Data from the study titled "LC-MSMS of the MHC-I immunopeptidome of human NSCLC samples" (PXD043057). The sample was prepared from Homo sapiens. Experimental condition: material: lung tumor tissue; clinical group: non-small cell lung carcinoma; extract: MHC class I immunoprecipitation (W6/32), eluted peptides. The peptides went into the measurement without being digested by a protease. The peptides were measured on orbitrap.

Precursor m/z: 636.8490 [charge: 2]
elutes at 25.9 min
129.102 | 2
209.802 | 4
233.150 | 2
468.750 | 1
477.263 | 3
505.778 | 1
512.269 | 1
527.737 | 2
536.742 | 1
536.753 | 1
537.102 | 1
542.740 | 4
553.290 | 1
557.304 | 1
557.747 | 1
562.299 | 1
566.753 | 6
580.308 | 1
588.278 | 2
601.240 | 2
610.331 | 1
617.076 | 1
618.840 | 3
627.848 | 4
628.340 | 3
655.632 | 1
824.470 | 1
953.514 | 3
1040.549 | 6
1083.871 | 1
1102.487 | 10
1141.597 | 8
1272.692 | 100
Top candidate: SPIRKNQESTL, good, 90%
Mods: none
Chemical formula: C53H93N17O19
Monoisotopic mass: 1271.6834 Da
Share of listed intensity explained: 74%
Backbone bonds with an ion: 4 of 10
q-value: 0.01
Organism: Homo sapiens
Measured neutral mass: 1271.683 Da
Residues whose order the peaks leave open: S1-Q7
Fragment annotation:
233.150  y(2)
468.750  b(8)-17^2
477.263  b(8)^2
512.269  b(9)-17^2
562.299  b(10)-18^2
627.848  parent-18^2
628.340  parent-17^2
824.470  b(7)
953.514  b(8)
1040.549  b(9)
1141.597  b(10)
1272.692  parent